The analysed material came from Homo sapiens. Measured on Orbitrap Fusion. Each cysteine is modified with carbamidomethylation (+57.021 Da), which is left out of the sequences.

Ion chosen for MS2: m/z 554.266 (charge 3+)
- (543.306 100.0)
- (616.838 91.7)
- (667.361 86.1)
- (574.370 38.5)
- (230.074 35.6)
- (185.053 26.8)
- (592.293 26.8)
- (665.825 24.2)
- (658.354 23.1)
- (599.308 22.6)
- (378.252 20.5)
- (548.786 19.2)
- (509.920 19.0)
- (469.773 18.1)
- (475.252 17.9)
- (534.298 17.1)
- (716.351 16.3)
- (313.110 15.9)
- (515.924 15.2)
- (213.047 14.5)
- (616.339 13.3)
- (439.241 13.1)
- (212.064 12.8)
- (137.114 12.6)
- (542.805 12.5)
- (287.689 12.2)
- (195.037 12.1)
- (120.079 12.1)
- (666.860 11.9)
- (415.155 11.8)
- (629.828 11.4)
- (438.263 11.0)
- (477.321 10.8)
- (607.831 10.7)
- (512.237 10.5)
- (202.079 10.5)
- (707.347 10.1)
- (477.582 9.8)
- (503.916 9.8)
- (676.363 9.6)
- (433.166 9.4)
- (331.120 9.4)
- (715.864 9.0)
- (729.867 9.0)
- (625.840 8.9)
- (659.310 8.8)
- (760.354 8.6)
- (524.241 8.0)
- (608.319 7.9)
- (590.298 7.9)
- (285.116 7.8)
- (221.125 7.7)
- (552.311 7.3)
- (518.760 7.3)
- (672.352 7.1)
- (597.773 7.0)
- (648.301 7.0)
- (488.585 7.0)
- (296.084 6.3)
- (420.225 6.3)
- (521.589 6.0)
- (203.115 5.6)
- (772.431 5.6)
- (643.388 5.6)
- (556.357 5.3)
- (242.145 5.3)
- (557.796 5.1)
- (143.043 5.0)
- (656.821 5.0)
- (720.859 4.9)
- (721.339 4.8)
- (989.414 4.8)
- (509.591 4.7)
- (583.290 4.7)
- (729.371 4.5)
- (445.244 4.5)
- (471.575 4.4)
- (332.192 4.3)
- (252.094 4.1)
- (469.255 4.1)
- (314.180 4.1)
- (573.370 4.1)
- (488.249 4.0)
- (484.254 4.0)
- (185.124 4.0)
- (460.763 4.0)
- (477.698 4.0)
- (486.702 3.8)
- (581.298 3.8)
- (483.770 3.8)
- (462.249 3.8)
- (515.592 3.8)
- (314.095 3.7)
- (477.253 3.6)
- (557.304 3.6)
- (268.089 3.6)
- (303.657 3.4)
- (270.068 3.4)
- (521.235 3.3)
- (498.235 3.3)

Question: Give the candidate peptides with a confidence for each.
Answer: DNTFFR[+10.0083]ES[+79.9663]PVGR[+10.0083]K[+8.0142], secure, 99%

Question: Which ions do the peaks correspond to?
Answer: 120.079 (Imm-F) | 137.114 (y_1-H2O) | 202.079 (a_2) | 212.064 (b_2-H2O) | 213.047 (b_2-NH3) | 230.074 (b_2) | 287.689 (y_5++) | 313.110 (b_3-H2O) | 314.095 (b_3-NH3) | 314.180 (internal FR[+10.0083]) | 331.120 (b_3) | 378.252 (y_3) | 469.773 (y_8-H3PO4++) | 477.321 (y_4) | 515.924 (y_12+++) | 518.760 (y_8++) | 543.306 (y_9-H3PO4++) | 574.370 (y_5) | 583.290 (y_9-H2O++) | 592.293 (y_9++) | 616.838 (y_10-H3PO4++) | 643.388 (y_6-H3PO4) | 656.821 (y_10-H2O++) | 665.825 (y_10++) | 667.361 (y_11-H3PO4++) | 707.347 (y_11-H2O++) | 716.351 (y_11++) | 772.431 (y_7-H3PO4) | 989.414 (b_8-H3PO4)